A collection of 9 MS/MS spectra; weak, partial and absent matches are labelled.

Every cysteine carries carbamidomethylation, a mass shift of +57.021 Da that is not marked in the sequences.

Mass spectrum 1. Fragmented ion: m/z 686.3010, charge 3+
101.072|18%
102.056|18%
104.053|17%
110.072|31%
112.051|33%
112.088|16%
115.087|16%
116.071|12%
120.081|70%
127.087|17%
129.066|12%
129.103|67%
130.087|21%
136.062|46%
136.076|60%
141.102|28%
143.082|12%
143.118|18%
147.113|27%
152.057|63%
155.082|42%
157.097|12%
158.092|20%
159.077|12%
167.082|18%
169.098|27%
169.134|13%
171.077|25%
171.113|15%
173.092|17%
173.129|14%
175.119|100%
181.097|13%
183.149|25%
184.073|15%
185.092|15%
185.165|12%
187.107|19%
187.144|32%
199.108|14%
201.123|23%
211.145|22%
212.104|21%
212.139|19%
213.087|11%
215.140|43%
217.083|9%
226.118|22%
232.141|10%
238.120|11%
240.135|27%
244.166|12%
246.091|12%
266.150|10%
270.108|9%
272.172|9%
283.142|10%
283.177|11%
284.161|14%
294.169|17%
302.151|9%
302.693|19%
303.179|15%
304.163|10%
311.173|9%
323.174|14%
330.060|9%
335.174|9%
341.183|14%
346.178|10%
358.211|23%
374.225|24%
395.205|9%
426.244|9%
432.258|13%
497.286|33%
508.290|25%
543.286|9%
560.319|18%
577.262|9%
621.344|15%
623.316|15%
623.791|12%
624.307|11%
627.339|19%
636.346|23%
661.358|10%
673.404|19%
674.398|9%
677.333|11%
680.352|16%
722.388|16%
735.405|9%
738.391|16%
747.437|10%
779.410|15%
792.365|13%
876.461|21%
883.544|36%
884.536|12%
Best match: RHS[Phospho]SDSENT[Phospho]PLIQLSGR
Confidence: 0.25
Not ruled out: RHSSDS[Phospho]ENT[Phospho]PLIQLSGR (prob. 0.25); RHSS[Phospho]DSENT[Phospho]PLIQLSGR (prob. 0.20); RHS[Phospho]SDS[Phospho]ENTPLIQLSGR (prob. 0.10)
The peaks do not settle the modification site.
Precursor neutral mass: 2055.881 Da
Explained peaks for the first candidate: Q immonium 101.072, E immonium 102.056, H immonium 110.072, R-17 immonium 112.088, y1-17 158.092, y1 175.119, y2 232.141, b2 294.169, y3-17 302.151, y4 432.258, y5-17 543.286, y5 560.319, y6 673.404, y8 883.544

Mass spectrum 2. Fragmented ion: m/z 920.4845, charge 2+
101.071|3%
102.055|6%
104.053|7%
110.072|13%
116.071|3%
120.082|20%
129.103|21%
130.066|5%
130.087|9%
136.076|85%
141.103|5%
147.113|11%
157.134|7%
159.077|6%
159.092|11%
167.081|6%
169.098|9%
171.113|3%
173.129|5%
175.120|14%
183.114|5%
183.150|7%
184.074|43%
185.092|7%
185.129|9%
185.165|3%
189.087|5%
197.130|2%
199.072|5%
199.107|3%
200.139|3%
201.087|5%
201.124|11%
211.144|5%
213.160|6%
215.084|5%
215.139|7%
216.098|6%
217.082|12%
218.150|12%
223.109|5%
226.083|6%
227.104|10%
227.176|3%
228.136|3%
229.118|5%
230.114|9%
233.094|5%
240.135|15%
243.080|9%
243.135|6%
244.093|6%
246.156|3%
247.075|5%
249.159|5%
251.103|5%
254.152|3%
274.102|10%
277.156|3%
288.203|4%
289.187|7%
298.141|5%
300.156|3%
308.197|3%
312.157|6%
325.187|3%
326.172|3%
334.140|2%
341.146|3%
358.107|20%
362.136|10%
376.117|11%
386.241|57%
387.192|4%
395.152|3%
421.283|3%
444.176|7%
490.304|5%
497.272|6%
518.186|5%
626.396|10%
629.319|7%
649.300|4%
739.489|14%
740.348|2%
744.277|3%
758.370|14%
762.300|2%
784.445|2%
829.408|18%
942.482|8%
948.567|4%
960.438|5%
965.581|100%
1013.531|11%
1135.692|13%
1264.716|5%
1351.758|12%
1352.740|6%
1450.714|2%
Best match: EMDLSEGIPELGPLLAR
Confidence: 0.99
Theoretical neutral mass: 1838.9448 Da
Cleavages seen: 10 of 16
Precursor neutral mass: 1838.954 Da
Explained peaks: a1 102.055, M immonium 104.053, y1 175.120, a2 233.094, b2-18 243.080, y2 246.156, int. SEG 274.102, int. EGI 300.156, b3-18 358.107, b3 376.117, y6 626.396, y7 739.489, b7-18 744.277, b7 762.300, y9-17 948.567, y9 965.581, y11 1135.692, y12 1264.716, y13 1351.758

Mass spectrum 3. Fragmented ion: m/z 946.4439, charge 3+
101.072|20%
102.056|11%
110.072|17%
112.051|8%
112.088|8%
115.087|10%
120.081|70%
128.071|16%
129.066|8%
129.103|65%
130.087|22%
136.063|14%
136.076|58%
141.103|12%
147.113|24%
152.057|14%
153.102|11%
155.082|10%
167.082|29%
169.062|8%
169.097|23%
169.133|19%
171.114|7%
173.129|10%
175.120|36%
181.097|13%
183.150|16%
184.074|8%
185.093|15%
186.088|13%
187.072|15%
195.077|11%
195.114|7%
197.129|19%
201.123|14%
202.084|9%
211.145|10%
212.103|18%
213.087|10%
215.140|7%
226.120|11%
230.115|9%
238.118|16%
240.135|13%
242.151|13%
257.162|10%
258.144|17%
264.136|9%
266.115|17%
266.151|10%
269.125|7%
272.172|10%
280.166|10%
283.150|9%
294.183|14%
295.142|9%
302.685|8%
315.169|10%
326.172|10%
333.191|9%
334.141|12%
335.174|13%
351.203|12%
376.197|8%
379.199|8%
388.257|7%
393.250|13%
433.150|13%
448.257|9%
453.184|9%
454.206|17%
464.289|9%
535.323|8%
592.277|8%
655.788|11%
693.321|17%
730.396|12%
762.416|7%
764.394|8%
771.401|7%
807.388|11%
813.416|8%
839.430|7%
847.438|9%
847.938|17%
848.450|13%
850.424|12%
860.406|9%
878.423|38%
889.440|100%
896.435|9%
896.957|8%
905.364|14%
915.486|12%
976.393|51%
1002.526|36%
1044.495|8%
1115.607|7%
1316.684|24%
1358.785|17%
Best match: RGS[Phospho]HATSGAAPS[Phospho]PAISNILPVTSESNR
Confidence: 0.50
Not ruled out: RGSHATS[Phospho]GAAPS[Phospho]PAISNILPVTSESNR (prob. 0.20); RGSHAT[Phospho]SGAAPS[Phospho]PAISNILPVTSESNR (prob. 0.20)
The peaks do not settle the modification site.
Precursor neutral mass: 2836.310 Da
Explained peaks for the first candidate: E immonium 102.056, H immonium 110.072, R-17 immonium 112.088, y1 175.120, int. AAP 240.135, b3-98 283.150, int. ISN 315.169, y3 376.197, int. APS[Phospho]P 433.150, b9^2 453.184, y5 592.277, b14-98^2 655.788, y6 693.321, b9-98 807.388, b10-98 878.423, y8 889.440, b9 905.364, b10 976.393, y9 1002.526, y10 1115.607, y12 1316.684

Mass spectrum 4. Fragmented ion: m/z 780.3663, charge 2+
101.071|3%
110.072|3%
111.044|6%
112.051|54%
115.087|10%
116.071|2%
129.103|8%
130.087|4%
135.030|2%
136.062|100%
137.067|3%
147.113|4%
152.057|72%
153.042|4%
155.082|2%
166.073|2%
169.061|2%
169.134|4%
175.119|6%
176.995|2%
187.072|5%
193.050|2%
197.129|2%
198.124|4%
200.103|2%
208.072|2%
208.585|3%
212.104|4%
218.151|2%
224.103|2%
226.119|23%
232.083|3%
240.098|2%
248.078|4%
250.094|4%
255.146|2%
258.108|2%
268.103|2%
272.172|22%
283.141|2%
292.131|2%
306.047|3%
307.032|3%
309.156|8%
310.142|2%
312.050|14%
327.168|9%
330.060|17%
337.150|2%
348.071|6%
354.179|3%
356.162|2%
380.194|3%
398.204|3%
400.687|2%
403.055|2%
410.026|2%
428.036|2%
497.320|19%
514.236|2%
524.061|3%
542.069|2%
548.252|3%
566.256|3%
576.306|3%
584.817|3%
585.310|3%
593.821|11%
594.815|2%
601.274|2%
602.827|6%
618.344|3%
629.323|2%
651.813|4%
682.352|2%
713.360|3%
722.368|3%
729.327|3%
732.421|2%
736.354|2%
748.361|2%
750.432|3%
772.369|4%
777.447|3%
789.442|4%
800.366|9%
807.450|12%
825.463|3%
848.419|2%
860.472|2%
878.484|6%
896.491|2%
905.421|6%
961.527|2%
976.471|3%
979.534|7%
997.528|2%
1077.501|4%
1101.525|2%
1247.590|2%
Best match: EGAPQTAGPSS[Phospho]PKPR
Confidence: 0.85
Not ruled out: EGAPQTAGPS[Phospho]SPKPR (prob. 0.15)
The peaks do not settle the modification site.
Theoretical neutral mass: 1558.7141 Da
Cleavages seen: 8 of 14
Precursor neutral mass: 1558.718 Da
Explained peaks for the first candidate: Q immonium 101.071, b2-18 169.061, y1 175.119, b2 187.072, b3-18 240.098, y2-17 255.146, b3 258.108, y2 272.172, b4-18 337.150, y4 497.320, b6-18 566.256, y12-98^2 602.827, y12^2 651.813, y7-98 750.432, y8-98 807.450, y9-98 878.484, y8 905.421, y9 976.471, y10-98 979.534, y10 1077.501

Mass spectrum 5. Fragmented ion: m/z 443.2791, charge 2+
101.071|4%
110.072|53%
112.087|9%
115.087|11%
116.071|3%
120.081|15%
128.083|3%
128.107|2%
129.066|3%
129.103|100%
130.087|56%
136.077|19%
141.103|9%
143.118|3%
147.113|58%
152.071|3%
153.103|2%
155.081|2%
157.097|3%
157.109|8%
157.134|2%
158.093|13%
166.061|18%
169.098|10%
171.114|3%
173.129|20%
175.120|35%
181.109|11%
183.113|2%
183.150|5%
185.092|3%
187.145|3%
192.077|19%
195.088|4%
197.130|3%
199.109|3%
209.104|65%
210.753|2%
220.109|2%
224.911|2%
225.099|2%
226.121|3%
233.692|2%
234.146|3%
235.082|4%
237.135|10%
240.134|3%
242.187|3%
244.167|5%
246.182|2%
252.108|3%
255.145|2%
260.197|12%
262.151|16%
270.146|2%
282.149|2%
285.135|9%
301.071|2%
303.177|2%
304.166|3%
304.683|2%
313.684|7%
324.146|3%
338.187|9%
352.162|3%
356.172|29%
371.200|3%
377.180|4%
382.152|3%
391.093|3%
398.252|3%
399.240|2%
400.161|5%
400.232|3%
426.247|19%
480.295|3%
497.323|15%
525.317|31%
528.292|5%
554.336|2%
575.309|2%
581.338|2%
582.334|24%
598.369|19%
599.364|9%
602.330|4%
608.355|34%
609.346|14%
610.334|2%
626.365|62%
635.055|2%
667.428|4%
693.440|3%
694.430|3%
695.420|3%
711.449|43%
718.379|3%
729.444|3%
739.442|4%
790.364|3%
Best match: RPTAVTIK
Confidence: 0.95
Theoretical neutral mass: 884.5444 Da
Cleavages seen: 5 of 7
Precursor neutral mass: 884.544 Da
Explained peaks: R-17 immonium 112.087, y1-18 129.103, y1-17 130.087, y1 147.113, b2-17 237.135, y2-18 242.187, y2 260.197, int. PTA 270.146, b6-18^2 304.683, b6^2 313.684, b3-17 338.187, a4 398.252, b4 426.247, a5 497.323, b5 525.317, a6 598.369, b6-18 608.355, b6-17 609.346, b6 626.365, y7-18 711.449, y7 729.444, b7 739.442

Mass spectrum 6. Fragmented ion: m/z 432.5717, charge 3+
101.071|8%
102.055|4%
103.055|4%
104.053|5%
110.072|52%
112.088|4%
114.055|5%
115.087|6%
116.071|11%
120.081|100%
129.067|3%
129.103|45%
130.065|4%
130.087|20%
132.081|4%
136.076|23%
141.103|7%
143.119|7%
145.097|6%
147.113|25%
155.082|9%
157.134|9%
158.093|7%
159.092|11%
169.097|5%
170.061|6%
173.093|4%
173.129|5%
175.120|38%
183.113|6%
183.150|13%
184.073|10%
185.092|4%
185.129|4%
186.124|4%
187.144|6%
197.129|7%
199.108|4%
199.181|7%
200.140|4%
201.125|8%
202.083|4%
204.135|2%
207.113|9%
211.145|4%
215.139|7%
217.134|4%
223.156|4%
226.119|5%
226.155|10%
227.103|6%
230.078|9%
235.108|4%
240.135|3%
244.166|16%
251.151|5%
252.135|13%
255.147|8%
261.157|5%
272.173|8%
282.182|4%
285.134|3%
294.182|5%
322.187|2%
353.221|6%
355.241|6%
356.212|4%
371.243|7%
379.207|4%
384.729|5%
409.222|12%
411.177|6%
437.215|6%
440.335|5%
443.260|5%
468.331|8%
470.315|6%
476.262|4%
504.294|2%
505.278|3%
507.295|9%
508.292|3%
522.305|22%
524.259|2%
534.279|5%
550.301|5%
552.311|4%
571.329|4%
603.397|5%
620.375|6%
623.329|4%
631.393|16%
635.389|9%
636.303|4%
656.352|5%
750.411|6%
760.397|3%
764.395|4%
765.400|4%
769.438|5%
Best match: [Acetyl]-AATALDHLSLGGK
Confidence: 0.90
Theoretical neutral mass: 1294.6881 Da
Cleavages seen: 6 of 12
Precursor neutral mass: 1294.693 Da
Explained peaks: H immonium 110.072, b1 114.055, y1-18 129.103, y1-17 130.087, y1 147.113, b2 185.092, y2-18 186.124, y2 204.135, y3 261.157, y7^2 356.212, y5-18 443.260

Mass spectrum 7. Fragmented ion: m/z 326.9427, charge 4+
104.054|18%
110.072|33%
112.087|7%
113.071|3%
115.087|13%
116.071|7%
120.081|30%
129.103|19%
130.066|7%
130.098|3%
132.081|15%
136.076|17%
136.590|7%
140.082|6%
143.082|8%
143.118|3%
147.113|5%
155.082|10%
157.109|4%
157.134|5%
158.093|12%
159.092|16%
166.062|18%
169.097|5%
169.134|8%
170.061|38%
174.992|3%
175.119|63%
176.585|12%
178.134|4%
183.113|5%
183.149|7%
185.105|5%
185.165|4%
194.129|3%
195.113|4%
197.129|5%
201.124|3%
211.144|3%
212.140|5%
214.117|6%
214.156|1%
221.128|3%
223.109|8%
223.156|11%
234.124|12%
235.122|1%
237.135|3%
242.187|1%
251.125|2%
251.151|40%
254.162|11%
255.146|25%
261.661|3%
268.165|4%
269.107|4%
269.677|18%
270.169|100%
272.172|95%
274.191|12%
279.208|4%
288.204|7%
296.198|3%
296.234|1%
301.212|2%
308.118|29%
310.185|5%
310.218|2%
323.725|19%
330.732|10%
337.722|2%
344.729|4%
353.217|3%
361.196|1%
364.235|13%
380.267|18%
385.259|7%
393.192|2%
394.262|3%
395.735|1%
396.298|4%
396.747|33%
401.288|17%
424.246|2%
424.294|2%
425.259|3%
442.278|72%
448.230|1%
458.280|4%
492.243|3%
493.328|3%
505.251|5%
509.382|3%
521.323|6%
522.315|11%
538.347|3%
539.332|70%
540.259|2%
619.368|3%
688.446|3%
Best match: IHIKPVVMDPR
Confidence: 0.99
Theoretical neutral mass: 1303.7435 Da
Cleavages seen: 7 of 10
Precursor neutral mass: 1303.742 Da
Explained peaks: M immonium 104.054, H immonium 110.072, R-17 immonium 112.087, y2^2 136.590, y1-18 157.109, y1-17 158.093, y1 175.119, b5^3 197.129, a2 223.156, b2 251.151, y2-18 254.162, y2-17 255.146, y2 272.172, int. PVV 296.198, b6^2 344.729, b3 364.235, b7-18^2 385.259, b7^2 394.262, int. KPVV 424.294, b6 688.446

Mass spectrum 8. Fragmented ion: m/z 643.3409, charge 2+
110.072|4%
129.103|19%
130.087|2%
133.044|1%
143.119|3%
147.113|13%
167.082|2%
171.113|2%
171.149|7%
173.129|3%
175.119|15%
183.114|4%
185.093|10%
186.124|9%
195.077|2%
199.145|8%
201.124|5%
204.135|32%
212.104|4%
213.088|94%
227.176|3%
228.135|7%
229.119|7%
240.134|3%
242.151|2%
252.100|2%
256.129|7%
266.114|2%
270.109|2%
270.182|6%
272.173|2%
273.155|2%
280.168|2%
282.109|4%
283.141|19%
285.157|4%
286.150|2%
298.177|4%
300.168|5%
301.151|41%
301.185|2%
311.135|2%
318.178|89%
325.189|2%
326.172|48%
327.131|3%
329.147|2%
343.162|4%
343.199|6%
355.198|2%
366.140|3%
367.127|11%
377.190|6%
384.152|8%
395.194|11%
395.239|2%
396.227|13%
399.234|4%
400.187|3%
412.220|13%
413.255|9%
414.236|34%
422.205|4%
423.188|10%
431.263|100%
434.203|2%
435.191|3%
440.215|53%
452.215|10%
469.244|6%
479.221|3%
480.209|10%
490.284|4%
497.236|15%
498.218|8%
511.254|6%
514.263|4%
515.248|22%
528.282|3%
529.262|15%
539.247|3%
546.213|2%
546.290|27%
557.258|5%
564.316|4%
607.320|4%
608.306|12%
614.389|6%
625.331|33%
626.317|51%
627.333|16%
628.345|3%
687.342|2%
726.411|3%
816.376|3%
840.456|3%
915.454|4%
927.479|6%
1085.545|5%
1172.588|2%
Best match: LSGTSNVHLAMR
Confidence: 0.90
Theoretical neutral mass: 1284.6609 Da
Cleavages seen: 9 of 11
Precursor neutral mass: 1284.667 Da
Explained peaks: H immonium 110.072, a2 173.129, y1 175.119, b2-18 183.114, b2 201.124, b3-18 240.134, y6-17^2 355.198, y3 377.190, y7-17^2 412.220, y4 490.284, y5 627.333, y6 726.411, y7 840.456, y8 927.479, y10 1085.545, y11 1172.588

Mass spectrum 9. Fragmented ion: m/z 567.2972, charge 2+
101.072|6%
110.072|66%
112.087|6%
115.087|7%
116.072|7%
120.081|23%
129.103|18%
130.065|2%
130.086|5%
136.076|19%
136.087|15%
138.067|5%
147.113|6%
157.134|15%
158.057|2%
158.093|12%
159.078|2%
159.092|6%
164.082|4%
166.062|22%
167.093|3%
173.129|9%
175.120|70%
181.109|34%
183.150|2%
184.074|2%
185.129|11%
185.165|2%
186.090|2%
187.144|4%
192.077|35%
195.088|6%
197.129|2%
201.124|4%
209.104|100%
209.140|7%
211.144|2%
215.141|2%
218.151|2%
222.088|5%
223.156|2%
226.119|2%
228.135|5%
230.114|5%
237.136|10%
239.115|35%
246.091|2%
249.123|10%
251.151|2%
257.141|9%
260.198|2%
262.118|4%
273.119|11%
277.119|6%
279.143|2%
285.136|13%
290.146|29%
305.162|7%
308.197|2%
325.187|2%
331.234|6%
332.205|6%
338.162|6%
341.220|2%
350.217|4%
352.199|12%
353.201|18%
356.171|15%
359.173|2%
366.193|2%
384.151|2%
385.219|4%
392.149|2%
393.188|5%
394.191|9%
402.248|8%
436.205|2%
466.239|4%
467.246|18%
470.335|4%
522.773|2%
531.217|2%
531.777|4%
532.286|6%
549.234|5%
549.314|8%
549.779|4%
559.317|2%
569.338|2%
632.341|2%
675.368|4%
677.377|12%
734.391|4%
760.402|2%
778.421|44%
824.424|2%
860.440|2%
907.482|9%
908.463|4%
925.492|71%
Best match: AHFTQFGGIR
Confidence: 0.99
Theoretical neutral mass: 1132.5778 Da
Cleavages seen: 7 of 9
Precursor neutral mass: 1132.580 Da
Explained peaks: Q immonium 101.072, H immonium 110.072, R-17 immonium 112.087, F immonium 120.081, y1-17 158.093, y1 175.120, a2 181.109, b2 209.104, int. GGI 228.135, int. TQ 230.114, int. FT 249.123, int. HF-28 257.141, int. FGG 262.118, int. HF 285.136, b3-18 338.162, b3 356.171, y4-17 385.219, y4 402.248, y9-18^2 522.773, y9^2 531.777, y5-17 532.286, y5 549.314, y6 677.377, y7-18 760.402, y7 778.421, y8-18 907.482, y8-17 908.463, y8 925.492

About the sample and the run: The sample was taken from Neurospora crassa. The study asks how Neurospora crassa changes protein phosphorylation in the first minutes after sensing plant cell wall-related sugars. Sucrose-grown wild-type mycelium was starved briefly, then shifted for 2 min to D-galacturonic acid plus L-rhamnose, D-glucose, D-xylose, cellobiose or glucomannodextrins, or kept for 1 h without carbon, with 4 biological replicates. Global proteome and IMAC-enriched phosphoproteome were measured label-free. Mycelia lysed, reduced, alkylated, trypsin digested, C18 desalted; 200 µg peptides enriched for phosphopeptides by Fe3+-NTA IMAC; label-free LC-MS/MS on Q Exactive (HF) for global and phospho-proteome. Proteins were cut into peptides with trypsin.